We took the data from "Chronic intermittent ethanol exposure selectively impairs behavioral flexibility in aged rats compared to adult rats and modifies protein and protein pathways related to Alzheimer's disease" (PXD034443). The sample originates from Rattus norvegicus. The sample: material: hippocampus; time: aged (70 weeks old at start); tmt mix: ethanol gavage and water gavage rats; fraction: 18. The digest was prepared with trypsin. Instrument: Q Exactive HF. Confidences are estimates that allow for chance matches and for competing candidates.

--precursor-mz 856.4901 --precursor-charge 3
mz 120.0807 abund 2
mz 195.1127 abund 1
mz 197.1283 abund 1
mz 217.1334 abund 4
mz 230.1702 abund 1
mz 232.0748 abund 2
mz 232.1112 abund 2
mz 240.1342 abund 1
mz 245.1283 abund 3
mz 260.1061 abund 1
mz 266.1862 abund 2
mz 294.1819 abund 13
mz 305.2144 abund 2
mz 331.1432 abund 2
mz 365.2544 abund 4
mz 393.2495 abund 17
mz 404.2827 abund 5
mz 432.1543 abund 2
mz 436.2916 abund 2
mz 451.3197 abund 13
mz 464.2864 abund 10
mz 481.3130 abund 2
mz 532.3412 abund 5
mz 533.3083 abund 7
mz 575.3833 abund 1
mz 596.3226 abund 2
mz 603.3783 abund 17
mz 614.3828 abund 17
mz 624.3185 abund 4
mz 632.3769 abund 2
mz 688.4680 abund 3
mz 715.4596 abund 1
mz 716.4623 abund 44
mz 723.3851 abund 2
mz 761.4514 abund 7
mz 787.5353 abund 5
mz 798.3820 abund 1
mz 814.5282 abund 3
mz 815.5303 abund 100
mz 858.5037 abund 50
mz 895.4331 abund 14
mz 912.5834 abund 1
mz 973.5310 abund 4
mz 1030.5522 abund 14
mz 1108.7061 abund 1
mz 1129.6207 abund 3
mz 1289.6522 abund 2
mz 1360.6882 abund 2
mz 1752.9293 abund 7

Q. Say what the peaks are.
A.
m/z 120.08: immonium F
m/z 195.11: internal-PP
m/z 197.13: internal-VP
m/z 217.13: internal-PF-CO
m/z 232.07: internal-AC[Carbamidomethyl]
m/z 232.11: internal-C[Carbamidomethyl]V-CO
m/z 245.13: internal-PF
m/z 260.11: internal-C[Carbamidomethyl]V
m/z 294.18: internal-VPP
m/z 305.21: tag ion
m/z 331.14: internal-VAC[Carbamidomethyl]
m/z 393.25: internal-VPPV
m/z 404.28: b1
m/z 432.15: internal-C[Carbamidomethyl]VGD
m/z 451.32: y1
m/z 464.29: internal-PPVVA
m/z 532.34: b2
m/z 575.38: a3
m/z 603.38: b3
m/z 614.38: y2
m/z 624.32: internal-PPVVAC[Carbamidomethyl]
m/z 688.47: a4
m/z 716.46: b4
m/z 761.45: y3
m/z 787.54: a5
m/z 815.53: b5
m/z 858.50: y4
m/z 912.58: b6
m/z 973.53: y5
m/z 1030.55: y6
m/z 1108.71: b8
m/z 1129.62: y7
m/z 1289.65: y8
m/z 1360.69: y9
m/z 1752.93: y13

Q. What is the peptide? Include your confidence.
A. [TMTpro]-VQALVPPVVAC[Carbamidomethyl]VGDPFYK[TMTpro]
Conf.: secure

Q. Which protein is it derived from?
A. Cullin-associated NEDD8-dissociated protein 1 (Cand1, P97536), residues 517 to 534.